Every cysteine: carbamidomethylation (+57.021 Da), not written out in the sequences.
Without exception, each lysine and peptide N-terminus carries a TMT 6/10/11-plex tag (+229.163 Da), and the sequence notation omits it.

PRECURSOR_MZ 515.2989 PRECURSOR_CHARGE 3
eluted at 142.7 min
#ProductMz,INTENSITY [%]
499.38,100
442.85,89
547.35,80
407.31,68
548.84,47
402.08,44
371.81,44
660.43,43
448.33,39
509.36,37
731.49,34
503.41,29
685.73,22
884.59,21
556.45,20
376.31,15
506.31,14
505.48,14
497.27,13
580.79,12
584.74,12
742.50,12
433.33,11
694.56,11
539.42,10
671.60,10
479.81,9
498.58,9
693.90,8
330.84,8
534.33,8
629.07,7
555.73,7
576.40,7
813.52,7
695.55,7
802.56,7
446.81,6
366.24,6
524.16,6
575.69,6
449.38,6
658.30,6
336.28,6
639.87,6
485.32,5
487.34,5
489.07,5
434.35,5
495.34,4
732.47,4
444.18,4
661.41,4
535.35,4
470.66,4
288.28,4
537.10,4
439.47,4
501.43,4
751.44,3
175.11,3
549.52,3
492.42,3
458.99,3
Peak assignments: 175.11 (y1); 288.28 (y2); 366.24 (y6++); 371.81 (b5++); 402.08 (y7++); 407.31 (b6++); 442.85 (b7++); 448.33 (y3); 449.38 (y3 13C); 499.38 (b8++); 501.43 (y9++); 509.36 (parent-H2O+++); 547.35 (y4); 548.84 (b9++); 629.07 (b10++); 660.43 (y5); 661.41 (y5 13C); 671.60 (b4); 685.73 (b11++); 731.49 (y6); 732.47 (y6 13C); 742.50 (b5); 802.56 (y7); 813.52 (b6); 884.59 (b7)
Top hit: LAEQAAAIVCLR [very high]
Modified residues: only the fixed ones | Error: -0.4 ppm | Explained intensity: 70% | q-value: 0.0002 | Taxon: Homo sapiens | Residues whose order the peaks leave open: L1-E3

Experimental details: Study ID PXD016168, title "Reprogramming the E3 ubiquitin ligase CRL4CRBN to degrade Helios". The sample analysed here came from Homo sapiens. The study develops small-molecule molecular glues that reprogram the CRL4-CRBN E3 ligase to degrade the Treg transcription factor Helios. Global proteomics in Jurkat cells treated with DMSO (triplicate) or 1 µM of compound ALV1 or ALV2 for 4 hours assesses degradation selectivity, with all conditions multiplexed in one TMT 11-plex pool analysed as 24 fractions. The sample: run type: fraction series; strain: Jurkat; material: cells; health: T-cell acute lymphoblastic leukemia cell line; time: 4 hours; tmt channels: vehicle (DMSO) x3, ALV1 1 µM, ALV2 1 µM; fraction: 16. Protease: trypsin. The peptide ions were fragmented by CID; the mass spectrometer was Orbitrap Fusion Lumos. The fragment scans are low resolution (about ±0.5 m/z).